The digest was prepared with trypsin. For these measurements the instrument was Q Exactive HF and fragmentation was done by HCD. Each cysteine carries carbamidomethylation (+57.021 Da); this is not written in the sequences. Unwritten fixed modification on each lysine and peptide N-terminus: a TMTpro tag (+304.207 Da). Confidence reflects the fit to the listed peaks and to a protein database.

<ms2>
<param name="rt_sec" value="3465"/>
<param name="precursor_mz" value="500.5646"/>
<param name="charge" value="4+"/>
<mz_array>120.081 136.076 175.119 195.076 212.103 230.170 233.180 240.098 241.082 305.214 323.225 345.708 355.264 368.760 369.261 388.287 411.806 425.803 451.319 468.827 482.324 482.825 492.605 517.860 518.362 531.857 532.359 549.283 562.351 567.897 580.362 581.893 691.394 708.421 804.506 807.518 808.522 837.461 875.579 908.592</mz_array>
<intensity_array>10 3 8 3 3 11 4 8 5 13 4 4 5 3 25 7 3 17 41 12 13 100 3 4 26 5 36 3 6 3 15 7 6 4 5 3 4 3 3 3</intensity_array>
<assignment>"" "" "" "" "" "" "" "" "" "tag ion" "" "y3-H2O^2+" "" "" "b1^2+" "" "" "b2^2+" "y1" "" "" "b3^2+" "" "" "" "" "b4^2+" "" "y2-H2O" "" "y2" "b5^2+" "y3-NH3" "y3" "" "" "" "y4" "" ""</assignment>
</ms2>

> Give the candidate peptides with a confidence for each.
{"KLNVVEQEK": "99%"}

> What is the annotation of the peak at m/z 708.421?
m/z 708.421 is due to y3, that is, the last 3 residues (QEK), charge 1+.